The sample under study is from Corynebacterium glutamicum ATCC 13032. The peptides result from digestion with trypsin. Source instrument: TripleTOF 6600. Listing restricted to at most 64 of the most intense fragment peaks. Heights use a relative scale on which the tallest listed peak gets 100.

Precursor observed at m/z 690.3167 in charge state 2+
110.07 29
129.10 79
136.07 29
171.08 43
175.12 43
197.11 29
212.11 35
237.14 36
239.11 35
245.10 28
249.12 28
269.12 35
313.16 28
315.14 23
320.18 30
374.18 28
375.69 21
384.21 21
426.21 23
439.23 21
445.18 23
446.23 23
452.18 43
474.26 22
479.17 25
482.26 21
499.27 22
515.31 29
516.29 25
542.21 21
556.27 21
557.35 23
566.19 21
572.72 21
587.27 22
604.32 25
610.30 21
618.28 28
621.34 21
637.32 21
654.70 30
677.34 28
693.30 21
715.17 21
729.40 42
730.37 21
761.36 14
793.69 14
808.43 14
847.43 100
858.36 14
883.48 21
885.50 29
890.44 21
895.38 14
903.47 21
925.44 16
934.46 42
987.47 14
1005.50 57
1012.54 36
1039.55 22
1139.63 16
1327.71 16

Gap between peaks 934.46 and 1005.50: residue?
Difference 71.04, in line with alanine (A) (residue mass 71.04).

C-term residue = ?
Arginine (R)

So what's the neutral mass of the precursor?
Result 1378.619 Da; calc: (m/z − 1.00728) × 2.

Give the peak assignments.
175.12: y1 +R; 621.34: y5; 375.69: y6(2+) +E; 847.43: y7 +P; 934.46: y8 +S; 1005.50: y9 +A; 604.32: y5-NH3

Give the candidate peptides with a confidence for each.
DMQASPEFGELR - 99%

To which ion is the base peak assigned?
What appears at m/z 847.43 is y7, namely the last 7 residues (PEFGELR), charge 1+.

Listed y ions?
y1, y5, y6, y7, y8 and y9.